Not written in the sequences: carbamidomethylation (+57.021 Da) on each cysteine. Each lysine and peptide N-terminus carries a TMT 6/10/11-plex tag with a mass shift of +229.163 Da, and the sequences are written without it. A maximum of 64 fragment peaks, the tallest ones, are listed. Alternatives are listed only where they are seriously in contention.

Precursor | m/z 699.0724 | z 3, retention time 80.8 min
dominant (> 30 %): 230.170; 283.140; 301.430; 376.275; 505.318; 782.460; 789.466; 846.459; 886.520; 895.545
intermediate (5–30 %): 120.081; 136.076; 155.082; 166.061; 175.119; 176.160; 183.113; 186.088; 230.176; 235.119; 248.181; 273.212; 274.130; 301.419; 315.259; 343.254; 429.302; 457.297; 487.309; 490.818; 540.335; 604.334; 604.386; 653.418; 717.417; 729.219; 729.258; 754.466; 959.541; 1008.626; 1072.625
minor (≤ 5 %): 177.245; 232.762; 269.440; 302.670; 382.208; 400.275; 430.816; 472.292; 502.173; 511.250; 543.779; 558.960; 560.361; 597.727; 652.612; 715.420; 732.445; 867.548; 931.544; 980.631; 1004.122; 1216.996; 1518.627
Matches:
1. LNM[Oxidation]LEIIHPGQVEK (prob. 99%)
Chemical formula: C88[13C]8H161N21[15N]2O26S
Monoisotopic mass: 2094.1913 Da
Precursor error: +1.9 ppm
Explained intensity: 71%
Bonds covered: 13 of 13
Annotation: 230.170 = tag ion, 283.140 = int. PGQ, 315.259 = a1, 343.254 = b1, 376.275 = y1, 382.208 = int. PGQV, 429.302 = a2, 457.297 = b2, 487.309 = y2-H2O, 505.318 = y2, 511.250 = int. PGQVE, 540.335 = b3-CH4SO, 604.334 = b3, 604.386 = y3, 653.418 = b4-CH4SO, 715.420 = y4-NH3, 717.417 = b4, 732.445 = y4, 782.460 = b5-CH4SO, 789.466 = y5, 846.459 = b5, 886.520 = y6, 895.545 = b6-CH4SO, 931.544 = a6, 959.541 = b6, 1008.626 = b7-CH4SO, 1072.625 = b7

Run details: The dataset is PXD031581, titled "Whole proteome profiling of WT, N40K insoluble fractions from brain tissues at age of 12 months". Sample: Mus musculus. Sample conditions: run type: fraction series; material: hippocampus; time: 12 months of age; extract: RIPA-insoluble fraction (8 M urea, 2% SDS); tmt mix: wild type and N40K transgenic; fraction: 29. Protease for the digest: trypsin. Fragmentation: HCD; instrument: Q Exactive HF.